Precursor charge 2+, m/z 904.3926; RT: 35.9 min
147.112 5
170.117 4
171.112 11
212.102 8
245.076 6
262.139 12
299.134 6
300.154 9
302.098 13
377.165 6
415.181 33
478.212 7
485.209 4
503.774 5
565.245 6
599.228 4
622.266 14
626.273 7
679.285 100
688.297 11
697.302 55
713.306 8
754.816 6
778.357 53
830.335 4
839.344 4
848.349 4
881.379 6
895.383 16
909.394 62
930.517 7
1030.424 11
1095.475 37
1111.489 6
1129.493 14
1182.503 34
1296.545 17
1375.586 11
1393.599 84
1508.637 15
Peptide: LGEDPNSWMVGGSTDDK
Confidence: 99%
Chemical formula: C75H114N20O30S; Calculated monoisotopic mass: 1806.7730 Da; Precursor mass error: -1.3 ppm; Share of listed intensity explained: 96%; Bonds covered: 15 of 16; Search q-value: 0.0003
Peak annotations: y1 (147.112), b2 (171.112), internal PN (212.102), internal ED (245.076), y2 (262.139), internal PNS (299.134), b3 (300.154), internal GED (302.098), y3 (377.165), b4 (415.181), y4 (478.212), internal PNSW (485.209), y5 (565.245), y6 (622.266), b6 (626.273), y7 (679.285), y13-H2O++ (688.297), y13++ (697.302), b7 (713.306), y14++ (754.816), y8 (778.357), b8-H2O (881.379), parent-H2O++ (895.383), y9 (909.394), b9 (1030.424), y10 (1095.475), b10-H2O (1111.489), b10 (1129.493), y11 (1182.503), y12 (1296.545), y13-H2O (1375.586), y13 (1393.599), y14 (1508.637)

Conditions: The sample under study is from Arabidopsis thaliana. Recorded for this sample: strain: PSB-D cell culture; material: cell suspension culture cells. The protease used was trypsin. Note that the instrument was Q Exactive.